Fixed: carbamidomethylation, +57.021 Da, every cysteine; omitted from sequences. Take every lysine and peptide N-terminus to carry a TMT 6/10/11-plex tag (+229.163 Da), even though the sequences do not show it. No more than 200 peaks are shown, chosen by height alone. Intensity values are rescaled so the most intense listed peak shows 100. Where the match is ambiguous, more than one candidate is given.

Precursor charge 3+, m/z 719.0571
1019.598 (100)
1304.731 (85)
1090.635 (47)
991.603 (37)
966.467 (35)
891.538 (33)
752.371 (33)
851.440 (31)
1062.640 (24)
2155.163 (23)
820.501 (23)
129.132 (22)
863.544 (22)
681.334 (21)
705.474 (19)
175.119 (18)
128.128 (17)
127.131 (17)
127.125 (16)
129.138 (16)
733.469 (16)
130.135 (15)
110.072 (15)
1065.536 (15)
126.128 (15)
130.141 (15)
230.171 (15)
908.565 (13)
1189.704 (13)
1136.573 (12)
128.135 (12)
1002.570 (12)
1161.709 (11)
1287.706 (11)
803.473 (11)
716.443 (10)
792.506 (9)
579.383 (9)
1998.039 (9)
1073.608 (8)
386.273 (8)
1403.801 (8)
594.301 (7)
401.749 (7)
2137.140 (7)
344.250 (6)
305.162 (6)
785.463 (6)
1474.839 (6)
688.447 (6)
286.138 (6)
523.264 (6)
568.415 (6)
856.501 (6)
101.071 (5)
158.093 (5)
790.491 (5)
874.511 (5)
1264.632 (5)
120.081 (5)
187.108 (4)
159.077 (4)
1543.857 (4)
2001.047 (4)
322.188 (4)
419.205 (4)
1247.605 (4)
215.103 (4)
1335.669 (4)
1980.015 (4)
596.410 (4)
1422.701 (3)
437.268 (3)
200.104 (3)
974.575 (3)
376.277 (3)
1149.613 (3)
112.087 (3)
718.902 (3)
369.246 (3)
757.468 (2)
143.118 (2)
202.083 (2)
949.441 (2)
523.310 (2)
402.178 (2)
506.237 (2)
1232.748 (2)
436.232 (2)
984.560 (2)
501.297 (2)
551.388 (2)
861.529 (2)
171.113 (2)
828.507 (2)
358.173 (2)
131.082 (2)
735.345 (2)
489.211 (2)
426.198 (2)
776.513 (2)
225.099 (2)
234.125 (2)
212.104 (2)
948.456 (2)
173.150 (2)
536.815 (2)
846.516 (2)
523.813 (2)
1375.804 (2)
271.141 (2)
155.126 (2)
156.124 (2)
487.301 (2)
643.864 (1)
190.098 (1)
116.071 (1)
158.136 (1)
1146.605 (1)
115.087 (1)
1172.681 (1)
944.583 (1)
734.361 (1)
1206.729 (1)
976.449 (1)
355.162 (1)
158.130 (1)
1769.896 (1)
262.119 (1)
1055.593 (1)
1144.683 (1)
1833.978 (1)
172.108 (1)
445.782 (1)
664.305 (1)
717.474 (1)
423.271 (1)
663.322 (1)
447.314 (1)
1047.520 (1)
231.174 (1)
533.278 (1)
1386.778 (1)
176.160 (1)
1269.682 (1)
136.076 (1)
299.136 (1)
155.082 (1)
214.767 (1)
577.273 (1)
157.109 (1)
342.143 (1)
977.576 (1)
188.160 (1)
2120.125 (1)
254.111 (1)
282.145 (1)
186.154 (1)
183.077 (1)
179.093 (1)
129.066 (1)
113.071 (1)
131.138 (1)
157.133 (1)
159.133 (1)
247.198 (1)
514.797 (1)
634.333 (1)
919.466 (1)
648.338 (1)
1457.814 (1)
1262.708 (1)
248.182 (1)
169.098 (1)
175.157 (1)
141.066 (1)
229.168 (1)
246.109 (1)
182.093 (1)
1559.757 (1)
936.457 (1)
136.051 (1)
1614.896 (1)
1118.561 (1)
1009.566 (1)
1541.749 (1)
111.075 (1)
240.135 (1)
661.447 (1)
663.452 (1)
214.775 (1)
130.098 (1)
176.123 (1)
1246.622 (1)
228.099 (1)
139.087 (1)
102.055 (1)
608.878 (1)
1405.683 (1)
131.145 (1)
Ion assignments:
175.119: y1 +R
322.188: y2 +F
436.232: y3 +N
523.264: y4 +S
594.301: y5 +A
681.334: y6 +S
752.371: y7 +A
851.440: y8 +V
966.467: y9 +D
1065.536: y10 +V
1136.573: y11 +A
1264.632: y12 +Q
1335.669: y13 +A
1422.701: y14 +S
1559.757: y15 +H
1769.896: y17 +PL
386.273: b1 +R
596.410: b3 +PL
733.469: b4 +H
820.501: b5 +S
891.538: b6 +A
1019.598: b7 +Q
1090.635: b8 +A
1189.704: b9 +V
1304.731: b10 +D
1403.801: b11 +V
1474.839: b12 +A
1833.978: b16
157.109: y1-H2O
158.093: y1-NH3
305.162: y2-NH3
419.205: y3-NH3
506.237: y4-NH3
577.273: y5-NH3
663.322: y6-H2O
664.305: y6-NH3
734.361: y7-H2O
735.345: y7-NH3
948.456: y9-H2O
949.441: y9-NH3
1047.520: y10-H2O
1118.561: y11-H2O
1246.622: y12-H2O
1247.605: y12-NH3
1405.683: y14-NH3
1541.749: y15-H2O
579.383: b3-NH3
716.443: b4-NH3
803.473: b5-NH3
401.749: b5-H2O²⁺
874.511: b6-NH3
437.268: b6-H2O²⁺
1002.570: b7-NH3
501.297: b7-H2O²⁺
1073.608: b8-NH3
536.815: b8-H2O²⁺
1172.681: b9-NH3
1287.706: b10-NH3
643.864: b10-H2O²⁺
1386.778: b11-NH3
1457.814: b12-NH3
1543.857: b13-H2O
1614.896: b14-H2O
568.415: a3
705.474: a4
792.506: a5
863.544: a6
991.603: a7
1062.640: a8
1161.709: a9
1375.804: a11
2155.163: p
131.082: int. SA-CO
141.066: int. SA-H2O
143.118: int. AV-CO
159.077: int. SA
171.113: int. AV
172.108: int. AQ-CO
187.108: int. VD-CO
200.104: int. AQ
202.083: int. SN
215.103: int. VD
225.099: int. HS
228.099: int. SAS-H2O
234.125: int. NF-CO
246.109: int. SAS
262.119: int. NF
271.141: int. AQA
286.138: int. AVD
358.173: int. SAQA
634.333: int. PLHSAQ
101.071: Imm-Q
110.072: Imm-H
112.087: Imm-R-NH3
120.081: Imm-F
230.171: whole tag
126.128: reporter
127.125: reporter
127.131: reporter
128.128: reporter
128.135: reporter
129.132: reporter
129.138: reporter
130.135: reporter
130.141: reporter
131.138: reporter
131.145: reporter
111.075: Imm-H iso1
176.123: y1 iso1
231.174: whole tag iso1
Sequence: RPLHSAQAVDVASASNFR, probability 99%
Molecular formula: C90[13C]4H152N29[15N]O28
Theoretical neutral mass: 2154.1497 Da
Precursor mass error: -0.1 ppm
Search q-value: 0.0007
Source protein: Aminopeptidase B (RNPEP, Q9H4A4)
Location: 15-32

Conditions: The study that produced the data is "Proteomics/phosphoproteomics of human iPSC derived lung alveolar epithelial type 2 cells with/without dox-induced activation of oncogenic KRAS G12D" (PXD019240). Sample organism: Homo sapiens. Sample conditions: strain: iPSC line with NKX2-1 GFP and SFTPC tdTomato reporters; material: iPSC-derived alveolar epithelial type 2 cells; genotype: doxycycline-inducible KRAS G12D in AAVS1; extract: whole proteome; tmt mix: doxycycline vs vehicle. Proteins were proteolysed with trypsin. Spectra were acquired on Q Exactive HF-X. Fragment peaks have been charge-reduced to 1+ wherever their charge could be determined.